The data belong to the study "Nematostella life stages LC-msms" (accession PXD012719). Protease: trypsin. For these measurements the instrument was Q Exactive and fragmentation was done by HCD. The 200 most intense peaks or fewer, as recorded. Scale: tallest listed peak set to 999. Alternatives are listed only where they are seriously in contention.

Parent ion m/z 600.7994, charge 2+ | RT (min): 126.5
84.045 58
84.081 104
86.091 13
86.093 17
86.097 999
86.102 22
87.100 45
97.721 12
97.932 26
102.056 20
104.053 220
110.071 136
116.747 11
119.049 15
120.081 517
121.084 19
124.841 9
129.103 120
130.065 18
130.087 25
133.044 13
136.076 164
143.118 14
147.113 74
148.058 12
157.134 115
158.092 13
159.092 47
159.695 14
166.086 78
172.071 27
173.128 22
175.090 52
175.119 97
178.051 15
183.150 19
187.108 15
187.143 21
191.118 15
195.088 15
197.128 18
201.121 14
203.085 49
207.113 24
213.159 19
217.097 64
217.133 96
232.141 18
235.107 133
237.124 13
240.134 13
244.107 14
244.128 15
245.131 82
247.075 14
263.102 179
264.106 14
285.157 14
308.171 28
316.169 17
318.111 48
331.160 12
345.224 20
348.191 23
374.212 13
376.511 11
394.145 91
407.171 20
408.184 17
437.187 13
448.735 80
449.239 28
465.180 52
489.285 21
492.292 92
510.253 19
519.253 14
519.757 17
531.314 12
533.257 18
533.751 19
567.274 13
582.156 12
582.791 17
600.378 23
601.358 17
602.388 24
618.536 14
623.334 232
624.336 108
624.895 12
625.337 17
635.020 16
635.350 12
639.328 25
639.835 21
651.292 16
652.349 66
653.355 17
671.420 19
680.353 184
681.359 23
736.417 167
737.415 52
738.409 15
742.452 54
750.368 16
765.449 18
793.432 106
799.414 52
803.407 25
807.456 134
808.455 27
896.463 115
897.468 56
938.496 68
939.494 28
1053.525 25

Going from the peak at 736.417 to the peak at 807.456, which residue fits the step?
Measured gap 71.039 versus residue mass 71.037: a match to alanine (A).

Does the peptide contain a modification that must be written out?
No, nothing to report.

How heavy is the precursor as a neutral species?
1199.584 Da, i.e. (m/z − 1.00728) × 2.

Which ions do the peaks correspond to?
ion	m/z
y1	175.119
y2	232.141
y3	345.224
y4	492.292
y5	623.334
y6	736.417
y7	807.456
y8	938.496
y9	1053.525
b2	263.102
b3	394.145
b4	465.180
y1-NH3	158.092
a2	235.107
a4	437.187
internal MA-CO	175.090
internal MA	203.085
internal IM	245.131
internal DM	247.075
internal MAI	316.169
internal DMA	318.111
immonium L/I	86.097
immonium M	104.053
immonium F	120.081
immonium L/I isotope	87.100
immonium F isotope	121.084
b2 isotope	264.106
y5 isotope	624.336
y5 2nd isotope	625.337
y6 isotope	737.415
y7 isotope	808.455
y8 isotope	939.494

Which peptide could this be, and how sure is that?
FDMAIMFLGR (confidence 99%)

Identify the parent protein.
RNA-polymerase II-associated protein 3-like C-terminal domain-containing protein (NEMVEDRAFT_v1g248100, A7SYL2), residues 1044 to 1053.